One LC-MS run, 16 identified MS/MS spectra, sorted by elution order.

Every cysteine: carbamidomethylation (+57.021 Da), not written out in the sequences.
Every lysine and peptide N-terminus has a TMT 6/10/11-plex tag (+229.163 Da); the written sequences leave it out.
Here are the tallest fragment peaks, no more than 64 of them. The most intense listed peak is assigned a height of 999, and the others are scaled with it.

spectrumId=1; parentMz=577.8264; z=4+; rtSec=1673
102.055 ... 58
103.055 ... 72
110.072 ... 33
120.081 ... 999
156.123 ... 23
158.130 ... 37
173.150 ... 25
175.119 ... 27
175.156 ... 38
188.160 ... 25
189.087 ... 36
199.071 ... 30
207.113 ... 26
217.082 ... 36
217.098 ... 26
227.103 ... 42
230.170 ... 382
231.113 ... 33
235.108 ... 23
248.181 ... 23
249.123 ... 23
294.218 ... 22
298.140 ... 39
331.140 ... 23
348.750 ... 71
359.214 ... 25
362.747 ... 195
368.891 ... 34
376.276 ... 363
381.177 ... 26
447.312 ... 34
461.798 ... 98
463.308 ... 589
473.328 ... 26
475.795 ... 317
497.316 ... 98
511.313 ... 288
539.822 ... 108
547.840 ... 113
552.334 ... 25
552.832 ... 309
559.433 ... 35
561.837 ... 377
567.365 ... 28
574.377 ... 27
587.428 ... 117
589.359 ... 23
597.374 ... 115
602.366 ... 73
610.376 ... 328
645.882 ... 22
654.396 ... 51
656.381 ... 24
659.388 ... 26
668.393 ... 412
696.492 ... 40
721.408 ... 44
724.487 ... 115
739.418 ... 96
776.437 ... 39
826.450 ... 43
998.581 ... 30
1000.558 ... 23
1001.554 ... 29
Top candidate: KHPEATVNFSEFSK
How sure: 0.99
Labelled peaks: 376.28 y1; 463.31 y2; 610.38 y3; 739.42 y4; 826.45 y5; 587.43 b1; 294.22 b1^2; 724.49 b2; 362.75 b2^2; 475.80 b4^2; 511.31 b5^2; 561.84 b6^2; 668.39 b8^2; 721.41 y4-18; 552.83 b6-18^2; 602.37 b7-18^2; 659.39 b8-18^2; 776.44 b10-18^2; 559.43 a1; 696.49 a2; 189.09 internal SE-28; 199.07 internal SE-18; 207.11 internal FS-28; 217.08 internal SE; 217.10 internal FS-18; 227.10 internal PE; 235.11 internal FS; 298.14 internal PEA; 102.06 imm. E; 110.07 imm. H; 120.08 imm. F; 230.17 whole tag

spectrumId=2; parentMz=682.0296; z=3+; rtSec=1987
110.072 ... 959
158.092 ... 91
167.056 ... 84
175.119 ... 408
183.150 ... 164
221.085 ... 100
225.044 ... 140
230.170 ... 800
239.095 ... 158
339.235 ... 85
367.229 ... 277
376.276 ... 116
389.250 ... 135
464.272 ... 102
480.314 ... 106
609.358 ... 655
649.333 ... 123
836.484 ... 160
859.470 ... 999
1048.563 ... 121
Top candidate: HLEINPDHPIMETLR
How sure: 0.99
Labelled peaks: 175.12 y1; 389.25 y3; 649.33 y5; 859.47 y7; 367.23 b1; 480.31 b2; 609.36 b3; 836.48 b5; 1048.56 b7; 158.09 y1-17; 339.24 a1; 110.07 imm. H; 230.17 whole tag

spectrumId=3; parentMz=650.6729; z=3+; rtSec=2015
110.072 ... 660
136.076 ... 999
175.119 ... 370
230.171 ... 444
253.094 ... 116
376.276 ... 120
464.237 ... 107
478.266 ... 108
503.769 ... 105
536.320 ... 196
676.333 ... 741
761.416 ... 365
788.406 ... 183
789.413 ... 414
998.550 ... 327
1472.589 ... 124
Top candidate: ACQSIYPLHDVYVR
How sure: 0.90
Labelled peaks: 175.12 y1; 536.32 y4; 788.41 y6; 998.55 y8; 676.33 b4; 789.41 b5; 761.42 a5; 253.09 internal HD; 110.07 imm. H; 136.08 imm. Y; 230.17 whole tag

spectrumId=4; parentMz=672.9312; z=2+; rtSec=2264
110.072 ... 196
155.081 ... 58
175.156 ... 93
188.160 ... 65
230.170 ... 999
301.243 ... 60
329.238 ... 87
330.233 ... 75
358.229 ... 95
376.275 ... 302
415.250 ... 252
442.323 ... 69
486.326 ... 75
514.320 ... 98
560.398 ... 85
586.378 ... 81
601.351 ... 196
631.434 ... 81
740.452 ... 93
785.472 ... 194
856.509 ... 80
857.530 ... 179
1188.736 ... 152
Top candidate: QGVSLAALK
How sure: 0.99
Labelled peaks: 376.28 y1; 560.40 y3; 631.43 y4; 358.23 b1; 415.25 b2; 514.32 b3; 601.35 b4; 785.47 b6; 856.51 b7; 330.23 a1; 486.33 a3; 230.17 whole tag

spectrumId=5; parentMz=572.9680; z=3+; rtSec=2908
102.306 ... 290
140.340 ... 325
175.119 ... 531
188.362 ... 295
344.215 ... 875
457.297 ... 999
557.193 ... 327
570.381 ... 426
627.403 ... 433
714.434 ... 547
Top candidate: NILGSVGIEADDER
How sure: 0.90
Labelled peaks: 175.12 y1; 344.22 b1; 457.30 b2; 570.38 b3; 627.40 b4; 714.43 b5

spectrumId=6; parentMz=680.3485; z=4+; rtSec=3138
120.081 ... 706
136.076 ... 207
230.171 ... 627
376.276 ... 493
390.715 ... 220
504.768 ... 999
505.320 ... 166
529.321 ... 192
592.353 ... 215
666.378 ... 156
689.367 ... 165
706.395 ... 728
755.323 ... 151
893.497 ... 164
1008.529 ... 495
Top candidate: LGEHNIDVTEGTEQFINSEK
How sure: 0.90
Labelled peaks: 376.28 y1; 505.32 y2; 592.35 y3; 706.40 y4; 529.32 b3; 666.38 b4; 390.72 b5^2; 893.50 b6; 1008.53 b7; 504.77 b7^2; 689.37 y4-17; 120.08 imm. F; 230.17 whole tag

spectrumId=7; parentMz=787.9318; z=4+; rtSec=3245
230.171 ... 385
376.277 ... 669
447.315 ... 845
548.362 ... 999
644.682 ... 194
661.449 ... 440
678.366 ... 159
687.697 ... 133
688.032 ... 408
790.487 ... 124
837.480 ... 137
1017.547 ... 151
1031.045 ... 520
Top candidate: LKETTERLEDEEEINAELTAK
How sure: 0.90
Labelled peaks: 376.28 y1; 447.32 y2; 548.36 y3; 661.45 y4; 790.49 y5; 837.48 b10^2; 644.68 b12^3; 1031.05 b13^2; 687.70 b13^3; 230.17 whole tag

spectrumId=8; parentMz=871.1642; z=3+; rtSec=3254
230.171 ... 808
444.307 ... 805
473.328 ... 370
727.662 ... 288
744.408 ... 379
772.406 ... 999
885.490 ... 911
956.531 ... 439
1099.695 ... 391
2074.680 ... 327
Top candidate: DAGEGLLAVQITDPDGKPK
How sure: 0.90
Labelled peaks: 473.33 y2; 444.31 y4^2; 1099.70 y6; 772.41 b6; 885.49 b7; 956.53 b8; 744.41 a6; 230.17 whole tag

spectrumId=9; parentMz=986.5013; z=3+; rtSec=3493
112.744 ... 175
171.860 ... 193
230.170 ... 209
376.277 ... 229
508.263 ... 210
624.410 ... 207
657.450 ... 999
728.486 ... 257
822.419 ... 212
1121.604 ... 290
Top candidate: YDNSLTVVSNASCTTNCLAPLAK
How sure: 0.90
Labelled peaks: 376.28 y1; 657.45 y4; 728.49 y5; 508.26 b2; 822.42 b5; 1121.60 b8; 230.17 whole tag

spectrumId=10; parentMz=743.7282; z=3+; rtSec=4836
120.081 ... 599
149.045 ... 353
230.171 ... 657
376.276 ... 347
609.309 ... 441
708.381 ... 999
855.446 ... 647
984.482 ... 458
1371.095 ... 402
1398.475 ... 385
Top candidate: YSEVFEAINITNNEK
How sure: 0.90
Labelled peaks: 376.28 y1; 609.31 b3; 708.38 b4; 855.45 b5; 984.48 b6; 120.08 imm. F; 230.17 whole tag

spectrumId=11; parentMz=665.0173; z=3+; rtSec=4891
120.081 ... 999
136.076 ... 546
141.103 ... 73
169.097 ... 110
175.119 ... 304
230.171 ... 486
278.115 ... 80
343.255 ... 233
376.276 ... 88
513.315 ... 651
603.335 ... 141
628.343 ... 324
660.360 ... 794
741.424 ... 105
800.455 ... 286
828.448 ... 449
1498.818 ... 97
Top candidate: IMEGPAFNYLDAPAVR
How sure: 0.99
Labelled peaks: 175.12 y1; 513.32 y5; 628.34 y6; 741.42 y7; 343.26 b1; 603.34 b3; 660.36 b4; 828.45 b6; 800.46 a6; 141.10 internal PA-28; 169.10 internal PA; 278.12 internal NY; 120.08 imm. F; 136.08 imm. Y; 230.17 whole tag

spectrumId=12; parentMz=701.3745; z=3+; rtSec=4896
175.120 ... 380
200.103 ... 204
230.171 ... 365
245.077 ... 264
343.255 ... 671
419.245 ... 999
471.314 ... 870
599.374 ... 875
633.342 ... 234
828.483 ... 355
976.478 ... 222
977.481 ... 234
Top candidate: LQQTQAQVDEVVDIMR
How sure: 0.99
Labelled peaks: 175.12 y1; 419.25 y3; 633.34 y5; 976.48 y8; 343.26 b1; 471.31 b2; 599.37 b3; 828.48 b5; 200.10 internal QA; 245.08 internal DE; 230.17 whole tag; 977.48 y8+i

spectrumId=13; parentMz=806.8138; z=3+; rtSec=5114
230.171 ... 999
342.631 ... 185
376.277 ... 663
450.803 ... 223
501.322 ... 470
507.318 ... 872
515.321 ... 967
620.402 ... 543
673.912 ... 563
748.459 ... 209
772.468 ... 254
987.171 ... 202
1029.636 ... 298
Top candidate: IAKEEIFGPVQQIMK
How sure: 0.99
Labelled peaks: 376.28 y1; 507.32 y2; 620.40 y3; 748.46 y4; 450.80 b4^2; 1029.64 b5; 515.32 b5^2; 673.91 b8^2; 230.17 whole tag

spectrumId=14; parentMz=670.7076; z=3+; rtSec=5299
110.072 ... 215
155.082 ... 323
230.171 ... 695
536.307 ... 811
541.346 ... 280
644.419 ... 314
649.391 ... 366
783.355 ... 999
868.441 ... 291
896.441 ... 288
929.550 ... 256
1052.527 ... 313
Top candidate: DMYSGLVGPLVICK
How sure: 0.90
Labelled peaks: 536.31 y2; 649.39 y3; 783.36 b5; 896.44 b6; 1052.53 b8; 868.44 a6; 155.08 internal GP; 230.17 whole tag

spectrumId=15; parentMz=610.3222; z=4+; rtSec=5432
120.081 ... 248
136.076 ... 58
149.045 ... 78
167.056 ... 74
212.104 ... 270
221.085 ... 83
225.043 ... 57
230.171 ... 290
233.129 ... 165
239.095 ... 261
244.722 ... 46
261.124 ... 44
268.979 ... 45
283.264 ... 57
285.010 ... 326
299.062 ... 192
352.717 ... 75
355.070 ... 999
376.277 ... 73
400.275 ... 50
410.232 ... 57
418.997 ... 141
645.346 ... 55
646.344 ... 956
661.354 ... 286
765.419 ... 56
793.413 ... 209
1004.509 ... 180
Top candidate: LGMDFPNLPYLEDGDRK
How sure: 0.99
Labelled peaks: 376.28 y1; 352.72 y4^2; 410.23 y5^2; 661.35 y9^2; 400.28 b2; 646.34 b4; 793.41 b5; 1004.51 b7; 765.42 a5; 212.10 internal PN; 233.13 internal PY-28; 261.12 internal PY; 120.08 imm. F; 136.08 imm. Y; 230.17 whole tag

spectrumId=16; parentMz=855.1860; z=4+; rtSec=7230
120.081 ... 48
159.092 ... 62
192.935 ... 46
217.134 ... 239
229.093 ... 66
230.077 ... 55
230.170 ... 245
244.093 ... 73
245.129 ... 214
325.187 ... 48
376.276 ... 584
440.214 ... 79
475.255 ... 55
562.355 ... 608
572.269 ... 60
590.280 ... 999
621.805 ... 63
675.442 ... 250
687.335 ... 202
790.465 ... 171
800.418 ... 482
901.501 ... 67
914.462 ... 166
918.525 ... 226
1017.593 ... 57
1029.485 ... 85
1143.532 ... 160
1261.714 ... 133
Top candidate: NMDPLNDNVTALLNNSSNPFVQDLWK
How sure: 0.99
Labelled peaks: 376.28 y1; 562.36 y2; 675.44 y3; 790.47 y4; 918.53 y5; 1017.59 y6; 1261.71 y8; 475.26 b2; 590.28 b3; 687.34 b4; 800.42 b5; 914.46 b6; 1029.49 b7; 1143.53 b8; 901.50 y5-17; 572.27 b3-18; 217.13 internal PF-28; 229.09 internal NN; 230.08 internal ND; 244.09 internal QD; 245.13 internal PF; 325.19 internal PLN; 440.21 internal DPLN; 120.08 imm. F; 159.09 imm. W; 230.17 whole tag

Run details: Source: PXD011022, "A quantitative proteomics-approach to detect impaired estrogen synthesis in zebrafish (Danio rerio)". In terms of species, the sample is from Danio rerio. Tissue homogenized in urea/thiourea/CHAPS/TEAB; TCEP reduction, iodoacetamide alkylation, overnight trypsin digestion; TMT-6plex labelling and pooling; nanoLC gradient 5–95% acetonitrile, data-dependent acquisition on Q Exactive. Sample details: material: testis; time: 21 days exposure. Proteins were subjected to digestion with trypsin. Measured on Q Exactive.